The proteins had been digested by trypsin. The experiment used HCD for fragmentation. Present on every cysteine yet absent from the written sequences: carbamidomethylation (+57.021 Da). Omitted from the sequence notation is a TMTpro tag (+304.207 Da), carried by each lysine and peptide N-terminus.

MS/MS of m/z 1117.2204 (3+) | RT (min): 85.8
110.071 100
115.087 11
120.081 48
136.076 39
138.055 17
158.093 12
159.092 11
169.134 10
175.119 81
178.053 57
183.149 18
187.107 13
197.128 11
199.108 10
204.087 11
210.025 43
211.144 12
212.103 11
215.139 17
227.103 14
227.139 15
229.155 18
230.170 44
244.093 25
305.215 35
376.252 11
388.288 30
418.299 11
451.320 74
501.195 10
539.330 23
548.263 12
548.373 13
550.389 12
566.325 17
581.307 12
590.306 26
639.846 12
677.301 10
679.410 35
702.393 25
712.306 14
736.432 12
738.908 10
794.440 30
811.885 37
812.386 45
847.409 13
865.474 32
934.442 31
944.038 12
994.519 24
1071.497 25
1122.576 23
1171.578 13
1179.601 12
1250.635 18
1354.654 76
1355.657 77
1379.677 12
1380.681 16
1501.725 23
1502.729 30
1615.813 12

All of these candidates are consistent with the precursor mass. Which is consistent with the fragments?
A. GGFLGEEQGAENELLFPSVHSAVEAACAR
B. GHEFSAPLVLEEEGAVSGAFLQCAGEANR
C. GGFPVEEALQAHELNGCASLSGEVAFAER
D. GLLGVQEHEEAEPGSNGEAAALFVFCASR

GGFLGEEQGAENELLFPSVHSAVEAACAR, option A. The matched b and y ions number 17 for A, 1 for B, 2 for C and 1 for D.

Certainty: 0.99
Labelled peaks:
175.119: y_1
548.263: y_5
677.301: y_6
847.409: y_8
934.442: y_9
1071.497: y_10
1354.654: y_13
1501.725: y_14
566.325: b_3
679.410: b_4
736.432: b_5
865.474: b_6
994.519: b_7
1122.576: b_8
1179.601: b_9
1250.635: b_10
1379.677: b_11
158.093: y_1-NH3
110.071: H immonium
120.081: F immonium
305.215: cleaved tag
1355.657: y_13 isotope
1380.681: b_11 isotope
1502.729: y_14 isotope